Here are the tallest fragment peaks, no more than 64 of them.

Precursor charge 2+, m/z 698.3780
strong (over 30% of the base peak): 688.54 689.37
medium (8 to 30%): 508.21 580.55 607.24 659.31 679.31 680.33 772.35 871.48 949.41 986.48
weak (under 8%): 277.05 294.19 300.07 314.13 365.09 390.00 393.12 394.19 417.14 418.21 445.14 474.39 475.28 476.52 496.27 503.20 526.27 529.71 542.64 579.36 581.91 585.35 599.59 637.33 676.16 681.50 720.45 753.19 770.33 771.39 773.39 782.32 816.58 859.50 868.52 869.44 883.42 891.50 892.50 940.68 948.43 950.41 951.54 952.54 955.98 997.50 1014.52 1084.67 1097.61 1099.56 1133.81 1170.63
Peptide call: QPALDVLYDVMK[+4.0251], probability 0.99
Calculated mass: 1394.7417 Da | Precursor mass error: -0.2 ppm | Share of listed intensity explained: 45% | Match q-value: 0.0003 | Neutral mass: 1394.741 Da
Identified fragments: y4 496.27 | y5 659.31 | y6 772.35 | y7 871.48 | y8 986.48 | b4-17 393.12 | b5-17 508.21 | b6-17 607.24 | b7-17 720.45 | b8-17 883.42 | b9-18 997.50 | p-18(2+) 689.37 | y6 iso1 773.39

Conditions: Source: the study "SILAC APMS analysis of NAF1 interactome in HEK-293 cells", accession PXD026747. Material from Homo sapiens was analysed. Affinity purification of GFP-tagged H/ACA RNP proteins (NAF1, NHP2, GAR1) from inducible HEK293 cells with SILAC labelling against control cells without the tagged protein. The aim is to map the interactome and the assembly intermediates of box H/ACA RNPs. Conditions of this sample: strain: Flp-In T-REx 293; material: cells; time: 3 h induction. Proteolysis: trypsin. Instrument | LTQ Orbitrap Elite. Fragments were measured at unit resolution, so match them within 0.5 m/z.